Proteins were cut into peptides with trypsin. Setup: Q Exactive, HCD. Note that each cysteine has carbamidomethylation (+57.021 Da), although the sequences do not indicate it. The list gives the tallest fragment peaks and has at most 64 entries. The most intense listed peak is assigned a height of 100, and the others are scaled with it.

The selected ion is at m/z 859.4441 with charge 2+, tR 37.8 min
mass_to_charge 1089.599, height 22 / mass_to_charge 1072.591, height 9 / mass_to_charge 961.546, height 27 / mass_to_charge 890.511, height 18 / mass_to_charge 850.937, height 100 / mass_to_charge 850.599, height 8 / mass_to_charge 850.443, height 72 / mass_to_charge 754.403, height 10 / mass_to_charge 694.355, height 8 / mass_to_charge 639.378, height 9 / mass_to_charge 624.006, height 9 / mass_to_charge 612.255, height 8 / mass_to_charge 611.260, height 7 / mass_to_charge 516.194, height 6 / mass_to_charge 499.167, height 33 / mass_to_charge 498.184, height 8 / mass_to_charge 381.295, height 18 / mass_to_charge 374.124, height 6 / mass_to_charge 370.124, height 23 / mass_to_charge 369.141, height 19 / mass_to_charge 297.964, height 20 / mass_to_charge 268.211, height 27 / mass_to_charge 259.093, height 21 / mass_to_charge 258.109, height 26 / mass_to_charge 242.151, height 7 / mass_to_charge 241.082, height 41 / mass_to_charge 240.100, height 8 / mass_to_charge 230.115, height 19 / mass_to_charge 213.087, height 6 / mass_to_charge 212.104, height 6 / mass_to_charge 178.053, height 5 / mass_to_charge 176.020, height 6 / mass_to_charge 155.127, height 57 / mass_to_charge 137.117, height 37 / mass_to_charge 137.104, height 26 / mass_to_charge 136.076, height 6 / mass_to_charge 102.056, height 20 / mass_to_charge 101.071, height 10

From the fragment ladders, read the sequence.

The neutral mass of the precursor (m/z 859.4441, 2+) is 1716.874 Da.

y ions read from the C-terminal end; the starting point is water plus a proton (19.018):
y1 155.127: +136.109 = K(+8.01)
y2 268.211: +113.084 = L/I
y3 381.295: +113.084 = L/I
y5 639.378: +258.083 = tentatively E + E
y6 754.403: +115.025 = D
y7 890.511: +136.108 = K(+8.01)
y8 961.546: +71.035 = A
y9 1089.599: +128.053 = Q
Whole peptide (MH+) minus the last y ion: 628.28 = a stretch of undetermined residues

Here is the b series, read from the N-terminus and starting from a proton (1.007):
b2 258.109: +257.102 = possibly A + W, or C(+57.02) + P, or E + Q (order not shown)
b4 516.194: +258.085 = tentatively E + E

The complement of y 1089.599 lies 113.10 from b 516.194: L/I

These steps get as far as {257.102}{258.085}LQAK(+8)D{258.083}LLK(+8), leaving the gaps open. Any L could be I.

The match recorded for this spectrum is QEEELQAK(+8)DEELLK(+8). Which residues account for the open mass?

The gap of 257.102 is QE, calculated 257.101.
The gap of 258.085 is EE, calculated 258.085.
The gap of 258.083 is EE, calculated 258.085.
Peptide mass: 1716.875 Da (calculated).

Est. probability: 99%
Matched peaks:
101.071,a1
102.056,E immonium
137.117,y1-H2O
155.127,y1
230.115,a2
240.100,b2-H2O
241.082,b2-NH3
242.151,int. LQ
258.109,b2
259.093,int. EE
268.211,y2
369.141,b3-H2O
370.124,b3-NH3
381.295,y3
498.184,b4-H2O
499.167,b4-NH3
516.194,b4
611.260,b5-H2O
612.255,b5-NH3
639.378,y5
754.403,y6
850.443,precursor-H2O^2
850.937,precursor-NH3^2
890.511,y7
961.546,y8
1072.591,y9-NH3
1089.599,y9